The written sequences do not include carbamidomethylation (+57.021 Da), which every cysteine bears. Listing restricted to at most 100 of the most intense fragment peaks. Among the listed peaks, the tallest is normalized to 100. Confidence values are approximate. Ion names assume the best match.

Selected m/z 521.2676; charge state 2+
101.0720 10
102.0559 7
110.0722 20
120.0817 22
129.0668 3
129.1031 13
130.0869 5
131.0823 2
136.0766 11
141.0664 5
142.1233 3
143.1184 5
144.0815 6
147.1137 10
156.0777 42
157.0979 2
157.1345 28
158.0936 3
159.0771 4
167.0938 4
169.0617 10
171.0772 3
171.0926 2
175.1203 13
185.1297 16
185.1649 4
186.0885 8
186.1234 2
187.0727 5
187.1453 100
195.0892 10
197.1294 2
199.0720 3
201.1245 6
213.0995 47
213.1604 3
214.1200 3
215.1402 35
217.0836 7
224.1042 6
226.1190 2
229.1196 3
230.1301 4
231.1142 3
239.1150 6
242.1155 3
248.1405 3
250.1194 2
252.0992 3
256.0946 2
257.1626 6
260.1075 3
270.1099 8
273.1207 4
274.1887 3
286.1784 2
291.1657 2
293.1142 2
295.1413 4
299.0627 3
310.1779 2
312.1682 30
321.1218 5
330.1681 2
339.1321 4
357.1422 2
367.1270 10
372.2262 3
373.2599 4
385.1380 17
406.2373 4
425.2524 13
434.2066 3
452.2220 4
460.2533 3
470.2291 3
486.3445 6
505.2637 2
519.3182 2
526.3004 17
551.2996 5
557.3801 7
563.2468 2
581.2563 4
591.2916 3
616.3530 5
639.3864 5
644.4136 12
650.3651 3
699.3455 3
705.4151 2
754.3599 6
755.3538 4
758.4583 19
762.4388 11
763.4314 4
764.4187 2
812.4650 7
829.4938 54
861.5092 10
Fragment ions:
y1 +H: 156.0777
y2 +G: 213.0995
y3 +V: 312.1682
y4 +I: 425.2524
y5 +T: 526.3004
y6 +L: 639.3864
b2 +EG: 187.0727
y2-H2O: 195.0892
b2-H2O: 169.0617
b3-H2O: 270.1099
b4-H2O: 385.1380
a1: 102.0559
a2: 159.0771
internal TDL: 330.1681
Imm-H: 110.0722
Peptide call: EGTDLTIVGH
Reliability: near certain
Next best: none
Calculated mass: 1040.5138 Da; Mass error: +6.5 ppm; Bond coverage: 7 of 9; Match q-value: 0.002; Organism: Candida albicans; Residues whose order the peaks leave open: E1-G2, T3-D4

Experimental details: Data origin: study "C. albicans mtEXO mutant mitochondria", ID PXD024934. Species of origin: Candida albicans. Conditions of this sample: material: isolated mitochondria; extract: FASP trypsin digest. Cleavage enzyme: trypsin. Fragment spectra were generated by HCD and measured on LTQ Orbitrap Elite.